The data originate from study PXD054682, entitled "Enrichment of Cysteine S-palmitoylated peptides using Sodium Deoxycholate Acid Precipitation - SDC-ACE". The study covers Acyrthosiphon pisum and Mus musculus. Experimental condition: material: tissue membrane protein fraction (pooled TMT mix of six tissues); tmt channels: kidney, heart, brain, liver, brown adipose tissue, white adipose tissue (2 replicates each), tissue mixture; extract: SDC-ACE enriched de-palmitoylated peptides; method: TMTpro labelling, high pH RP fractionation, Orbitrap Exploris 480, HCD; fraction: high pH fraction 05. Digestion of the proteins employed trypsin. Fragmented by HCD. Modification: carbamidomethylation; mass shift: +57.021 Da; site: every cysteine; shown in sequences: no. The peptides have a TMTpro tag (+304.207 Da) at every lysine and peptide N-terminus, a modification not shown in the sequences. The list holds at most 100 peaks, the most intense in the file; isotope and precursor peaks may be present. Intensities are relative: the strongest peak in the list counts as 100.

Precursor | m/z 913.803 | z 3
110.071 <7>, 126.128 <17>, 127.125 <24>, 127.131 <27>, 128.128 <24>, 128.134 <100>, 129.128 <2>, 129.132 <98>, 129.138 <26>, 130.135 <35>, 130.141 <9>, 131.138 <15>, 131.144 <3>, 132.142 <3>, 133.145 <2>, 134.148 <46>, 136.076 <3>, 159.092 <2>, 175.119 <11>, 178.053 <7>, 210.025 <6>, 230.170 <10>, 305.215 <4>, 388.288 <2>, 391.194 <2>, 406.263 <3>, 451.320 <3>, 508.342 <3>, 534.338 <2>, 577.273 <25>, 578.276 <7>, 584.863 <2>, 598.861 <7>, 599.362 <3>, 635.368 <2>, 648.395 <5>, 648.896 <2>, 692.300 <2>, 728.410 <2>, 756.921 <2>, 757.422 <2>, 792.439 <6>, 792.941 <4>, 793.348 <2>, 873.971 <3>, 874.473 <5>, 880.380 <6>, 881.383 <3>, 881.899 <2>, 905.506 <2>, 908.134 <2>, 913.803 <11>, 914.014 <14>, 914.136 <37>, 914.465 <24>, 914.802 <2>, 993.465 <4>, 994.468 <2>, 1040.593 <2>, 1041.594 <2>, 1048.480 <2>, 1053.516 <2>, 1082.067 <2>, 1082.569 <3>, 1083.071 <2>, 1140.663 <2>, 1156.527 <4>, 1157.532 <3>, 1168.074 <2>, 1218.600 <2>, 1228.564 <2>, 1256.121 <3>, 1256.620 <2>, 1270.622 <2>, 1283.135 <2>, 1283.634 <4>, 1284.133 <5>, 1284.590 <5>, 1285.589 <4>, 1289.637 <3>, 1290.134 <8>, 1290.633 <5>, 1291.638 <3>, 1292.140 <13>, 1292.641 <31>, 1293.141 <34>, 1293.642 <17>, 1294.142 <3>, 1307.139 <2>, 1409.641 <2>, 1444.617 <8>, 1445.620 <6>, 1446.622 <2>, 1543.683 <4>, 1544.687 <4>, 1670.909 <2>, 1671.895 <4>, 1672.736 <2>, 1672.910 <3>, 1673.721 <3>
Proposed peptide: TTQKEVCGAYLSTDWSER, 0.99
Calculated mass: 2738.3831 Da
Cleavages seen: 15 of 17
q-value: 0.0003
From protein: TBC1 domain family member 24 (Tbc1d24, Q3UUG6)
Position in protein: 398-415
Protein's organism: Mus musculus
Measured neutral mass: 2738.387 Da
Residues whose order the peaks leave open: T2-Q3, S16-E17
Matched peaks:
tag reporter	126.13
tag reporter	127.13
tag reporter	127.13
tag reporter	128.13
tag reporter	128.13
tag reporter	129.13
tag reporter	129.13
tag reporter	129.14
tag reporter	130.14
tag reporter	130.14
tag reporter	131.14
tag reporter	131.14
tag reporter	132.14
tag reporter	133.15
tag reporter	134.15
imm. Y	136.08
imm. W	159.09
y1	175.12
tag ion	305.22
y3	391.19
b1	406.26
b4++	534.34
y4	577.27
y4 isotope	578.28
b5++	598.86
b5++ isotope	599.36
b3	635.37
b6++	648.40
b6++ isotope	648.90
y5	692.30
b7++	728.41
b8++	756.92
b8++ isotope	757.42
b9++	792.44
b9++ isotope	792.94
y6	793.35
b10++	873.97
b10++ isotope	874.47
y7	880.38
y7 isotope	881.38
p-NH3+++	908.13
p+++	913.80
y8	993.47
y8 isotope	994.47
b14++	1082.07
b14++ isotope	1082.57
b14++ 2nd isotope	1083.07
y9	1156.53
y9 isotope	1157.53
b17++	1283.14
b17++ isotope	1283.63
b17++ 2nd isotope	1284.13
y11	1284.59
y11 isotope	1285.59
y12	1444.62
y12 isotope	1445.62
y12 2nd isotope	1446.62
y13	1543.68
y13 isotope	1544.69
y14	1672.74